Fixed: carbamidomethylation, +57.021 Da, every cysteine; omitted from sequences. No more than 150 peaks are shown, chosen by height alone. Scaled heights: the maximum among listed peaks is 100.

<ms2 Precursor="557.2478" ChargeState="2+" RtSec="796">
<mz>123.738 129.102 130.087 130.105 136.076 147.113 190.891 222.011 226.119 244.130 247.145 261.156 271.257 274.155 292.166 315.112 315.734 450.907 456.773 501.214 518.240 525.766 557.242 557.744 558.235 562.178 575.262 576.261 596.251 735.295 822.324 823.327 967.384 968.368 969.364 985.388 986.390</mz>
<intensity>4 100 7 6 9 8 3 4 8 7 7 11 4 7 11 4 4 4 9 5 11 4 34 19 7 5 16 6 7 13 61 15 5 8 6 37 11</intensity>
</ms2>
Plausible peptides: {"KYSCGPCNK": "probable"}
PTMs: only the fixed ones
Elemental formula: C45H72N14O15S2
Monoisotopic mass: 1112.4743 Da
Mass error: +6.1 ppm
Share of listed intensity explained: 87%
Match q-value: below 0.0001
Measured neutral mass: 1112.481 Da
Stretches of unproven order: P6-C7
Ions assigned: y1-H2O = 129.102, y1-NH3 = 130.087, y1-H2O iso1 = 130.105, imm(Y) = 136.076, y1 = 147.113, y2-NH3 = 244.130, y2 = 261.156, b2-H2O = 274.155, b2 = 292.166, internal CGP = 315.112, y4-NH3 = 501.214, y4 = 518.240, p^2 = 557.242, p^2 iso1 = 557.744, y5 = 575.262, y5 iso1 = 576.261, b5 = 596.251, y6 = 735.295, y7 = 822.324, y7 iso1 = 823.327, b8 = 967.384, y8-NH3 = 968.368, y8-NH3 iso1 = 969.364, y8 = 985.388, y8 iso1 = 986.390

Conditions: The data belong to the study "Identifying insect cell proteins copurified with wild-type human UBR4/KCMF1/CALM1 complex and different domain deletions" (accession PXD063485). Sample source (organism): Trichoplusia ni. Conditions of this sample: strain: High Five cells; material: purified recombinant human UBR4/KCMF1/CALM1 complex with copurified insect proteins; extract: HisTrap affinity and size-exclusion purification. The protease here was trypsin. Recorded with HCD fragmentation (instrument: Orbitrap Exploris 480).